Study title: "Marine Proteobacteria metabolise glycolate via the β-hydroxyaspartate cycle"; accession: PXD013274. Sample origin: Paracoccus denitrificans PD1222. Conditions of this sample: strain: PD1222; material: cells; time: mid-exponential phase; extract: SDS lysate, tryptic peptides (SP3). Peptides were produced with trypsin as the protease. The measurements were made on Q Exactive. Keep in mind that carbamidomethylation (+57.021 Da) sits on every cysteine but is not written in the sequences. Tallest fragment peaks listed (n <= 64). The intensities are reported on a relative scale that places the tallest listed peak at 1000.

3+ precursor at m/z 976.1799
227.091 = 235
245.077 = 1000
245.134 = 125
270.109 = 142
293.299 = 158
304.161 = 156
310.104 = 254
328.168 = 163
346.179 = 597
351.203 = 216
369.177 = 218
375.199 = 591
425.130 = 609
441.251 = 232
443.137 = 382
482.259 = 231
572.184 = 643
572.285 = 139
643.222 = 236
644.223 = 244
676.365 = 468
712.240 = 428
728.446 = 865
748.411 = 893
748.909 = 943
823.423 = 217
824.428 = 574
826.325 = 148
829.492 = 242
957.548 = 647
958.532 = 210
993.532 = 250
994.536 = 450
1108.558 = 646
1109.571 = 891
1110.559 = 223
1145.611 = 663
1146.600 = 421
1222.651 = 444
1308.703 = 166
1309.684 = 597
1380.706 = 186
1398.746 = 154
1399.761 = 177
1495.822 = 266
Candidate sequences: {"LMTLMPGDVITTGTPPGVGMGATPPVFLR": "probable"}
Modified residues: none
Calculated mass: 2925.5166 Da
Precursor mass error: +0.4 ppm
Intensity explained: 39%
Bonds covered: 8 of 28
Organism: Paracoccus denitrificans
Observed mass: 2925.518 Da
Ions assigned:
245.13: b2
270.11: PGD internal
328.17: b3-H2O
346.18: b3
351.20: PPGV internal
369.18: PGDV internal
441.25: b4-H2O
482.26: PGDVI internal
572.29: b5-H2O
728.45: y6
748.41: y15(2+)
748.91: y15(2+) iso1
829.49: y7
957.55: y9
1145.61: y11
1398.75: y14
1399.76: y14 iso1
1495.82: y15